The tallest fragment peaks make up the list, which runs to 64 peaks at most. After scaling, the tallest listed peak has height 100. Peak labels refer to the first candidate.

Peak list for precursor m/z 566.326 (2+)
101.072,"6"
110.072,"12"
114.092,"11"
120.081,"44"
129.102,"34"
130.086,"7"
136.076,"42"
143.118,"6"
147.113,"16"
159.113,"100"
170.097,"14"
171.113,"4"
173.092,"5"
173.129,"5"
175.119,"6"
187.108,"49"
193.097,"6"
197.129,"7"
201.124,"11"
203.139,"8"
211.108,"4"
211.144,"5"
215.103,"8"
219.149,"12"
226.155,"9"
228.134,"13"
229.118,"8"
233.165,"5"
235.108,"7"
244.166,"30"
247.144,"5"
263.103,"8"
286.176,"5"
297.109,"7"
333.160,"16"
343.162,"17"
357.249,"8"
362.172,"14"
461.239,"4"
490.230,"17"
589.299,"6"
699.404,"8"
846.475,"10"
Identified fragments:
101.072 imm. Q
120.081 imm. F
129.102 y1-18
130.086 y1-17
147.113 y1
159.113 a2
187.108 b2
211.144 internal IP
215.103 internal DV
219.149 internal VF-28
226.155 y2-18
228.134 internal VQ
235.108 internal FD-28
244.166 y2
247.144 internal VF
263.103 internal FD
286.176 b3
343.162 internal DVQ
357.249 y3
362.172 internal VFD
461.239 internal VVFD
490.230 internal FDVQ
699.404 y6
846.475 y7
Suggested sequence: SVVFDVQIPK
Confidence in the match: confident
Modified residues: none
Elemental formula: C53H86N12O15
Calculated mass: 1130.6336 Da
Explained intensity: 71%
Cleavages seen: 6 of 9
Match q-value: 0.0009
Observed mass: 1130.637 Da
Specificity: one end was not made by the enzyme
Order taken from the database: S1-V2, D5-Q7

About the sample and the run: The sample material stems from Equus caballus. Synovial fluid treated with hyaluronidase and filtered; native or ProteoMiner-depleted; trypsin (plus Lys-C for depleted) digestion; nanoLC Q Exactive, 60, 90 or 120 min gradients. Recorded for this sample: material: synovial fluid; extract: ProteoMiner depleted. Proteins were proteolysed with trypsin. The instrument in this experiment was Q Exactive.